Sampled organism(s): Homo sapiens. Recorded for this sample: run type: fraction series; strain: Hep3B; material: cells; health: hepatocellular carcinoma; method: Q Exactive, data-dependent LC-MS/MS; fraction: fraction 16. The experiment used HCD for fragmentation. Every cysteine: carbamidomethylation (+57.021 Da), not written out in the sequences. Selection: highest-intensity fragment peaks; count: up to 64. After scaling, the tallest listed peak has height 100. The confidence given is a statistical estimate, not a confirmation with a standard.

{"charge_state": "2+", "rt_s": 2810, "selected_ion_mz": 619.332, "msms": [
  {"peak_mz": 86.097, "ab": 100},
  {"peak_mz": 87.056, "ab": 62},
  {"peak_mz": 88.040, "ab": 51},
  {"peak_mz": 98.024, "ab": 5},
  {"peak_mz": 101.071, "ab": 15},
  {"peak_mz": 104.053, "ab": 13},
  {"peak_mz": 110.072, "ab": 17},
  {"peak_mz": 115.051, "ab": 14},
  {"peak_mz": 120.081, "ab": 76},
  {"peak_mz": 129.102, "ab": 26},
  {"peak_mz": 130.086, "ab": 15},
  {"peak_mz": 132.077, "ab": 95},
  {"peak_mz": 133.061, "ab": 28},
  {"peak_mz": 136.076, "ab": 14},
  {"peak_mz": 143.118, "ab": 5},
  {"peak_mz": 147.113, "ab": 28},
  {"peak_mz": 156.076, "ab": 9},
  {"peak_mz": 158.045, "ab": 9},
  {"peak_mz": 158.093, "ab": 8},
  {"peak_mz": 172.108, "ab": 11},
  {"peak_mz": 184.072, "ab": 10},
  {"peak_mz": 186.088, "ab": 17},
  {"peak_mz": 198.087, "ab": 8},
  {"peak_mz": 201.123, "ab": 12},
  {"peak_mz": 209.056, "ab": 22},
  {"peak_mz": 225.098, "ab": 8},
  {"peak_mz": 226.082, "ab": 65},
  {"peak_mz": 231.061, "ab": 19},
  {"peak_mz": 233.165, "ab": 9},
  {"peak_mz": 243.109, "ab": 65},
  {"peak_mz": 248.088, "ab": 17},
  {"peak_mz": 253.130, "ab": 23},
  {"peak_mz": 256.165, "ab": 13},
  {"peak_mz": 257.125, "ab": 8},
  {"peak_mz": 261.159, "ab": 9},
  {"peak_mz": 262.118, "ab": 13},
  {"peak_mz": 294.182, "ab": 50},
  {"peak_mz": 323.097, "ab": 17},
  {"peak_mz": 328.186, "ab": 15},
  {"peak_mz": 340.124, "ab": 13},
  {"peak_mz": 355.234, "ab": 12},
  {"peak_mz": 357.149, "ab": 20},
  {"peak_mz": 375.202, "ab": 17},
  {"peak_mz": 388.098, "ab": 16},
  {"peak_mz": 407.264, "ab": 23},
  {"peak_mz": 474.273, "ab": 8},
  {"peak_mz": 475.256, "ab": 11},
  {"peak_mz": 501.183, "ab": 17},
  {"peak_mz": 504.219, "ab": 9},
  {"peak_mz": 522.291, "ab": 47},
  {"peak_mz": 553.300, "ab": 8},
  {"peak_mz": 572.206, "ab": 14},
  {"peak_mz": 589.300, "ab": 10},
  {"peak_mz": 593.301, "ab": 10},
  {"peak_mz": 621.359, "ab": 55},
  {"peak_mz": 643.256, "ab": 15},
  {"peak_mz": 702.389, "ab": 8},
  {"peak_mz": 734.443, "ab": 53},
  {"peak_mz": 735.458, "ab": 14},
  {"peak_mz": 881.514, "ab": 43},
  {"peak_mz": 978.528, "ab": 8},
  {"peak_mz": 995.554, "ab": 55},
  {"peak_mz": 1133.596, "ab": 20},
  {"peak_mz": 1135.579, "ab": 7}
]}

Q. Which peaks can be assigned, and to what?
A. {"147.113": "y1 +K", "294.182": "y2 +F", "407.264": "y3 +I", "522.291": "y4 +D", "621.359": "y5 +V", "734.443": "y6 +L", "881.514": "y7 +F", "995.554": "y8 +N", "243.109": "b2 +NQ", "357.149": "b3 +N", "504.219": "b4 +F", "129.102": "y1-H2O", "130.086": "y1-NH3", "978.528": "y8-NH3", "553.300": "y9-H2O^2", "225.098": "b2-H2O", "226.082": "b2-NH3", "340.124": "b3-NH3", "87.056": "a1", "233.165": "int FL-CO", "261.159": "int FL", "262.118": "int NF", "328.186": "int LVD", "375.202": "int NFL", "474.273": "int NFLV", "475.256": "int FLVD", "86.097": "Imm-L/I", "88.040": "Imm-D", "101.071": "Imm-Q", "120.081": "Imm-F"}

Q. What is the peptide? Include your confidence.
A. NQNFLVDIFK
Certainty: 0.99

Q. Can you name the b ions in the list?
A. b2, b3 and b4.

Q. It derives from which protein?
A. NEDD4-binding protein 2 (N4BP2, Q86UW6), residues 1537 to 1546.

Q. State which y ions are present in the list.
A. y1, y2, y3, y4, y5, y6, y7 and y8.

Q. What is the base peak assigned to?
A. The peak at m/z 86.097 comes from Imm-L/I, that is, the immonium ion of leucine or isoleucine.